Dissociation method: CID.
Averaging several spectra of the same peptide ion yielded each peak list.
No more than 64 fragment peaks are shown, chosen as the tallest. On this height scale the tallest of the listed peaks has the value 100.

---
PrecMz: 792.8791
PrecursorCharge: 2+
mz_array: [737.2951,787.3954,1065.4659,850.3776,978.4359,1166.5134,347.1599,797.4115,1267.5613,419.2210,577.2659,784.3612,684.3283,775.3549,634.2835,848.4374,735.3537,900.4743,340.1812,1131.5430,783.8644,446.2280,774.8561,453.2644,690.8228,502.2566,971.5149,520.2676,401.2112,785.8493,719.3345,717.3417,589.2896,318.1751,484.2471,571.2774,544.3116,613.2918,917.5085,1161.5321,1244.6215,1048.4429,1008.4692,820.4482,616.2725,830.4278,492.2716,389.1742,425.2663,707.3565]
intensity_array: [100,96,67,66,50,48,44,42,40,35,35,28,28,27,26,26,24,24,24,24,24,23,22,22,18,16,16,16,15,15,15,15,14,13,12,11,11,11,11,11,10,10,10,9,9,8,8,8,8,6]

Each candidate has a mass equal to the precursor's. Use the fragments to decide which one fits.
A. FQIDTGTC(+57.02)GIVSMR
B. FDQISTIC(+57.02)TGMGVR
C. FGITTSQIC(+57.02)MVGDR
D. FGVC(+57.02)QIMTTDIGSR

Answer: C
Matching the b and y ions to the spectrum gives 2 for A, 1 for B, 18 for C and 2 for D.

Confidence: high, 99%
Peak assignments: 318.1751: b3 | 347.1599: y3 | 401.2112: b4-H2O | 419.2210: b4 | 446.2280: y4 | 492.2716: a5 | 502.2566: b5-H2O | 520.2676: b5 | 577.2659: y5 | 589.2896: b6-H2O | 634.2835: y11++ | 690.8228: y12++ | 707.3565: a7 | 717.3417: b7-H2O | 719.3345: y13++ | 735.3537: b7 | 737.2951: y6 | 783.8644: parent-H2O++ | 784.3612: parent-NH3++ | 820.4482: a8 | 830.4278: b8-H2O | 848.4374: b8 | 850.3776: y7 | 978.4359: y8 | 1008.4692: b9 | 1048.4429: y9-NH3 | 1065.4659: y9 | 1166.5134: y10 | 1267.5613: y11